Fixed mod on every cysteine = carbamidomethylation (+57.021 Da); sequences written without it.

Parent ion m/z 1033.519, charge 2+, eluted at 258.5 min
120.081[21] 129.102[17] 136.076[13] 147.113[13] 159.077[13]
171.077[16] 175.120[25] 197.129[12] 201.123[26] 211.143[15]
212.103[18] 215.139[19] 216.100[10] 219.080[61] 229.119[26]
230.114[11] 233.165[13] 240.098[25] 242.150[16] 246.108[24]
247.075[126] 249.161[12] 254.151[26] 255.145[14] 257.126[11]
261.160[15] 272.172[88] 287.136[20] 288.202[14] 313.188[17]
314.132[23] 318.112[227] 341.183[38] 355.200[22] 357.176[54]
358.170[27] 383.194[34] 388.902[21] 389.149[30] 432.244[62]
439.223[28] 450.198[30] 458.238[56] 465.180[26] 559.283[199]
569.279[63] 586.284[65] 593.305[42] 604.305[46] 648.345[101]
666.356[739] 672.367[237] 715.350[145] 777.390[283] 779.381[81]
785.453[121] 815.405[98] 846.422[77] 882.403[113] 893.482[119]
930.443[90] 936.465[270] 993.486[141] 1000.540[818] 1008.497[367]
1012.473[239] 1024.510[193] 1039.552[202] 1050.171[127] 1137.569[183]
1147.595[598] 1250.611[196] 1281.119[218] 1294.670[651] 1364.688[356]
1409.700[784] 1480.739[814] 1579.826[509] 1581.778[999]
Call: VEQQTADFFSQLLTGEPR
Est. probability: 0.99
Modified residues: none
Bonds covered: 14 of 17
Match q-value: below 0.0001
Observed mass: 2065.023 Da
What each peak is: y1 = 175.120 | y2 = 272.172 | y4 = 458.238 | y5 = 559.283 | y6 = 672.367 | y7 = 785.453 | y9 = 1000.540 | y10 = 1147.595 | y11 = 1294.670 | y12 = 1409.700 | y13 = 1480.739 | y14 = 1581.778 | b2 = 229.119 | b3 = 357.176 | b5 = 586.284 | y2-NH3 = 255.145 | y15-H2O++ = 846.422 | a2 = 201.123 | p-H2O++ = 1024.510 | internal TG = 159.077 | internal LT-H2O = 197.129 | internal QT-H2O = 212.103 | internal LT = 215.139 | internal SQ = 216.100 | internal QT = 230.114 | internal QL = 242.150 | internal QQ = 257.126 | internal QQT = 358.170 | immonium F = 120.081

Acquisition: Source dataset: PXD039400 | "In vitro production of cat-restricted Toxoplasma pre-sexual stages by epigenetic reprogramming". Organisms in this study: Homo sapiens and Toxoplasma gondii RH. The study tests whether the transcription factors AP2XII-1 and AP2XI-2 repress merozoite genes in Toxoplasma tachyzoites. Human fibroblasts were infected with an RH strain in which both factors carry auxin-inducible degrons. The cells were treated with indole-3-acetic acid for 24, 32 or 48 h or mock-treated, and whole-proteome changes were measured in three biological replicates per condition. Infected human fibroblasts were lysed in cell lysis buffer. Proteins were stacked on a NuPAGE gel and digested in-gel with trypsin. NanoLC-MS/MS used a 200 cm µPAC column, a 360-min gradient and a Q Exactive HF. Conditions of this sample: strain: RH AP2XII-1 mAID / AP2XI-2 mAID; material: infected human foreskin fibroblast cells; genotype: AP2XII-1 and AP2XI-2 conditional double knockdown (auxin-inducible degron); treatment: indole-3-acetic acid (AP2 depletion); time: 48 h; medium: DMEM with 10% fetal bovine serum. Proteolytic enzyme: trypsin. Recorded on Q Exactive HF.